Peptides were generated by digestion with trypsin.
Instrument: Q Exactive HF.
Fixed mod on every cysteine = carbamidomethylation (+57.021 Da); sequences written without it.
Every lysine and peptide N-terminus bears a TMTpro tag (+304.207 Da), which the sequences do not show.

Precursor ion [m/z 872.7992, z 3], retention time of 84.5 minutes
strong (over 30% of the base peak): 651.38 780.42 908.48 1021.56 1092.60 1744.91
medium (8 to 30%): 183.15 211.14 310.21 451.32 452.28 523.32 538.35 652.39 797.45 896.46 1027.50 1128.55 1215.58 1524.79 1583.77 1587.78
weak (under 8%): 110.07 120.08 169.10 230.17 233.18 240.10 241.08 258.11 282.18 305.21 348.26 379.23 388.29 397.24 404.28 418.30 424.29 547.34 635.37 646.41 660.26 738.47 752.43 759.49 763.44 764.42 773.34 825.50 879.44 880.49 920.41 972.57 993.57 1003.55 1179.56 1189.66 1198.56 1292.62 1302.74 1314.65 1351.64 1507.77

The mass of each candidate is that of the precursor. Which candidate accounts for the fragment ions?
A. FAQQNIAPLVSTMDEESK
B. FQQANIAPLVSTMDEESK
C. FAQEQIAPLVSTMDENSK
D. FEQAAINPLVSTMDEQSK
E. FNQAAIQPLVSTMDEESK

C, namely FAQEQIAPLVSTMDENSK.

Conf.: 99%
What each peak is: {"y1+": 451.32, "y2+": 538.35, "y3+": 652.39, "y5+": 896.46, "y6+": 1027.50, "y7+": 1128.55, "y8+": 1215.58, "y9+": 1314.65, "y11+": 1524.79, "b1+": 452.28, "b2+": 523.32, "b3+": 651.38, "b4+": 780.42, "b5+": 908.48, "b6+": 1021.56, "b7+": 1092.60, "b8+": 1189.66, "b9+": 1302.74, "y3-NH3+": 635.37, "y4-NH3+": 764.42, "y5-NH3+": 879.44, "y8-NH3+": 1198.56, "y11-NH3+": 1507.77, "b6-H2O+": 1003.55, "a1+": 424.29, "a4+": 752.43, "a5+": 880.49, "a6+": 993.57, "internal AP": 169.10, "internal PL-CO": 183.15, "internal PL": 211.14, "internal QE-H2O": 240.10, "internal QE": 258.11, "internal IAP": 282.18, "internal PLV": 310.21, "internal PLVS": 397.24, "imm. F": 120.08, "cleaved tag": 305.21}